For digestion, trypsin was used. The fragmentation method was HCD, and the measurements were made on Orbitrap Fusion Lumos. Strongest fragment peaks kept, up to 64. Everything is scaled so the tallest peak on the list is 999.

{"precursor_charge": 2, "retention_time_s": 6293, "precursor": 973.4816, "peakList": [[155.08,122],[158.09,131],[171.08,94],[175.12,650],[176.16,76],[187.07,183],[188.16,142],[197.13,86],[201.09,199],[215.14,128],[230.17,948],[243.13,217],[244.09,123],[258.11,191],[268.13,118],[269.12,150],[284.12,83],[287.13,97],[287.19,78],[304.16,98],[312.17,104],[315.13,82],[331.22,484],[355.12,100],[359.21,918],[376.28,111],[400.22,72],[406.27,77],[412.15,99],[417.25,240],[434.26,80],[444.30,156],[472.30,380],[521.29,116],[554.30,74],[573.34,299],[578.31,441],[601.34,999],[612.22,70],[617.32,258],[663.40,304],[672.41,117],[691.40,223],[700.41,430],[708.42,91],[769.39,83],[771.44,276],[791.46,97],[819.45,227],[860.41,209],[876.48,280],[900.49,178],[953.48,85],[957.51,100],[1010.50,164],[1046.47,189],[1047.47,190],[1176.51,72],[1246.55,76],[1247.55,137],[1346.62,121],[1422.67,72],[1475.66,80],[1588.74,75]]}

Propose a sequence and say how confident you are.
[TMT6plex]-ELEVAEGEGGEAELER
Confidence: 0.99

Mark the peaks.
- 175.12: y1
- 304.16: y2
- 417.25: y3
- 617.32: y5
- 860.41: y8
- 1046.47: y10
- 1246.55: y12
- 359.21: b1
- 472.30: b2
- 601.34: b3
- 700.41: b4
- 771.44: b5
- 900.49: b6
- 957.51: b7
- 158.09: y1-NH3
- 287.13: y2-NH3
- 400.22: y3-NH3
- 331.22: a1
- 444.30: a2
- 573.34: a3
- 672.41: a4
- 187.07: int EG
- 201.09: int AE
- 215.14: int LE-CO
- 243.13: int LE
- 244.09: int GEG
- 258.11: int AEG
- 315.13: int GGEA
- 230.17: intact tag
- 1047.47: y10 isotope

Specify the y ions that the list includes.
y1, y2, y3, y5, y8, y10 and y12.

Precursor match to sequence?
Calculated m/z: 973.4812; error: +0.4 ppm.

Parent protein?
Hsp90 co-chaperone Cdc37 (CDC37, A0A8D0TK45), residues 70 to 85.

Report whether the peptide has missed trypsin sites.
No.